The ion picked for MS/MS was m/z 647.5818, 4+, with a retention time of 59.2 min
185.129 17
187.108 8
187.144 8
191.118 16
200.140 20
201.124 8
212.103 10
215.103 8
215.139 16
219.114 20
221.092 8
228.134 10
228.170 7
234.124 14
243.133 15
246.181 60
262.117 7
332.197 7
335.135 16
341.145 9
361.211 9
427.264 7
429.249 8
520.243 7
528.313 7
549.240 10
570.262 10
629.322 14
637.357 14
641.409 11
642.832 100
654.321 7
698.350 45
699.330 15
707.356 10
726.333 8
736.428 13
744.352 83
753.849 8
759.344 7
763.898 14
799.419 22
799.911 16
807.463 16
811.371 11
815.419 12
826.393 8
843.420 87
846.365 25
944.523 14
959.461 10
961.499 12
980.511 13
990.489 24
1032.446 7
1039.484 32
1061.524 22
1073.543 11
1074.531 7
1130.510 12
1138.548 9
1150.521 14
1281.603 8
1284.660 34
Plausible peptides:
1. KANLSDDVFAIEPNEHAVYLDVK (99%)
Mods: none
Chemical formula: C116H179N29O38
Explained intensity: 70%
Order taken from the database: K1-A2, N3-L4, S5-D6, P13-E15, Y19-L20, V22-K23
Identified fragments: 185.13: int(AI) | 187.11: int(DV-CO) | 191.12: int(FA-CO) | 200.14: b2 | 201.12: int(LS) | 212.10: int(PN) | 215.10: int(DV) | 215.14: int(IE-CO) | 219.11: int(FA) | 228.13: int(NL) | 228.17: y2-H2O | 243.13: int(IE) | 246.18: y2 | 332.20: int(FAI) | 341.15: int(EPN) | 361.21: y3 | 427.26: b4 | 549.24: int(PNEHA) | 629.32: b6 | 637.36: y5 | 642.83: y11^2+ | 698.35: y12-H2O^2+ | 707.36: y12^2+ | 726.33: b7-H2O | 736.43: y6 | 744.35: b7 | 763.90: y13^2+ | 799.42: y14^2+ | 807.46: y7 | 826.39: b8-NH3 | 843.42: b8 | 944.52: y8 | 990.49: b9 | 1061.52: b10 | 1284.66: y11

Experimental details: Sample from Maribacter sp. MAR_2009_72. Proteins were proteolysed with trypsin. Setup: Q Exactive HF, HCD.